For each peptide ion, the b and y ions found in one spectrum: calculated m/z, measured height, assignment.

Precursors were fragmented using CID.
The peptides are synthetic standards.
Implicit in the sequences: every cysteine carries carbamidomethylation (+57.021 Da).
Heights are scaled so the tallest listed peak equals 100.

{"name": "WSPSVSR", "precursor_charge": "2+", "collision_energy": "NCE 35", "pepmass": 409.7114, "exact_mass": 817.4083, "mz": [644.3038,632.3362,557.2719,545.3042,458.2034,448.2514,371.1714,361.2194,316.6718,274.1186,273.1557,262.1510,224.6293,175.1190], "height": [1,4,1,100,1,3,1,1,1,52,33,4,1,1], "assignment": ["b6","y6","b5","y5","b4","y4","b3","y3","y6^2","b2","y5^2","y2","y4^2","y1"]}

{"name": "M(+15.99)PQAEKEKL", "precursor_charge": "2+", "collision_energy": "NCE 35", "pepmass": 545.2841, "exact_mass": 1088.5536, "mz": [958.4662,942.5255,845.4727,830.3713,717.4141,701.3287,646.3770,573.2337,517.3344,479.7368,471.7664,444.1911,423.2400,389.2395,373.1540,359.2107,351.1680,323.6921,260.1969,259.1708,245.0954], "height": [2,3,12,12,18,5,7,7,12,100,8,5,15,5,7,1,1,1,9,1,8], "assignment": ["b8","y8","y7","b7","y6","b6","y5","b5","y4","b8^2","y8^2","b4","y7^2","y3","b3","y6^2","b6^2","y5^2","y2","y4^2","b2"]}

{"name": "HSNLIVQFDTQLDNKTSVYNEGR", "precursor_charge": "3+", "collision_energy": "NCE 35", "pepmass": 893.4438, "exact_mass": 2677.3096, "mz": [1886.8879,1739.8195,1625.7919,1624.7925,1523.7449,1511.7489,1396.7219,1395.6863,1283.6378,1282.6022,1271.1326,1252.6062,1227.6166,1224.0955,1170.5951,1167.5753,1159.5742,1155.5793,1114.0531,1102.5527,1057.5111,1054.5316,1053.5323,1007.9769,971.4869,943.9476,939.5047,925.4374,877.4470,870.4134,824.3897,813.3995,812.8999,792.4363,762.3761,756.3781,737.3577,698.8646,698.3468,664.3777,642.3226,641.8047,638.2892,584.2913,578.2933,565.3093,527.2698,475.2259,470.2560,463.2223,452.2252,369.1825,361.1830,339.1411,332.6925,319.6483,283.1583], "height": [1,2,5,2,3,11,13,7,13,15,64,4,77,8,32,18,2,4,60,12,100,21,18,26,7,22,10,54,18,38,40,66,66,21,16,8,17,10,10,25,7,6,26,30,3,22,4,7,2,2,11,2,3,4,2,1,1], "assignment": ["y16","y15","b14","y14","y13","b13","b12","y12","b11","y11","y22^2","b22^2","y21^2","b21^2","y20^2","y10","b20^2","b10","y19^2","b19^2","y18^2","b9","y9","y17^2","b17^2","y16^2","b8","y8","b15^2","y15^2","y7","b14^2","y14^2","b7","y13^2","b13^2","y6","b12^2","y12^2","b6","b11^2","y11^2","y5","y10^2","b10^2","b5","y9^2","y4","b8^2","y8^2","b4","y6^2","y3","b3","b6^2","y5^2","b5^2"]}